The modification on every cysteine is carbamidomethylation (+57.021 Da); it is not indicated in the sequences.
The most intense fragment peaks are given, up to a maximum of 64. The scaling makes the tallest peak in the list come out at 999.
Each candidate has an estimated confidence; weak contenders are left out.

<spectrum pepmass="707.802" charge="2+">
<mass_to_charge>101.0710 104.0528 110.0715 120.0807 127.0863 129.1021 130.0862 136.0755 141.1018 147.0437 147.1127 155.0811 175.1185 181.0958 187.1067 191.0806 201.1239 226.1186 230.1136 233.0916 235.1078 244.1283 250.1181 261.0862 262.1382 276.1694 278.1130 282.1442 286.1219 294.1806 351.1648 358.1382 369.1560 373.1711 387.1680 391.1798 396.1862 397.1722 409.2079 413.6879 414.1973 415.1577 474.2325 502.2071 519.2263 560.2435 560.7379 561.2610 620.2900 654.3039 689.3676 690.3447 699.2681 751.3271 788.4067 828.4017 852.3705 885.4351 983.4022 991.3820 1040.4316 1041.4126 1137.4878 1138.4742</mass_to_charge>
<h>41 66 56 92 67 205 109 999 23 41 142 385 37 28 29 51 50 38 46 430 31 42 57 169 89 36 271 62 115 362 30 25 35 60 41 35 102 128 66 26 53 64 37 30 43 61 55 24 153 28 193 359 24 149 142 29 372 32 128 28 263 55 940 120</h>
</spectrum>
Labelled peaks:
147.1127 → y1
620.2900 → y5
751.3271 → y6
852.3705 → y7
983.4022 → y8
1040.4316 → y9
1137.4878 → y10
278.1130 → b2
129.1021 → y1-H2O
130.0862 → y1-NH3
560.2435 → y10-H2O++
560.7379 → y10-NH3++
261.0862 → b2-NH3
358.1382 → b3-NH3
415.1577 → b4-NH3
250.1181 → a2
127.0863 → PG-CO internal
155.0811 → PG internal
286.1219 → PGM internal
387.1680 → PGMT internal
101.0710 → imm. Q
104.0528 → imm. M
136.0755 → imm. Y
First choice: YNPGMTMSQEEK
Assignment confidence: 0.99
Modified residues: none | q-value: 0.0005 | Protein match: Fmc1 protein (DASC09_019820, A0AAV5QJA5) | Precursor neutral mass: 1413.589 Da | Order taken from the database: Y1-N2, S8-E11

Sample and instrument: Sample from Saccharomycopsis capsularis. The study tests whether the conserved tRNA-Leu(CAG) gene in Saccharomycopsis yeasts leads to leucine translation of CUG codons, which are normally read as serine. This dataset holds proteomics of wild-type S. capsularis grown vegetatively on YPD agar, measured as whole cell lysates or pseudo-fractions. Recorded for this sample: strain: NRRL Y-17639; genotype: wild type; material: cells; medium: YPD agar; time: vegetative growth, 3 days. The peptides result from digestion with trypsin. Analysis was carried out on Q Exactive. Charge deconvolution was applied to those fragments whose charge was readable.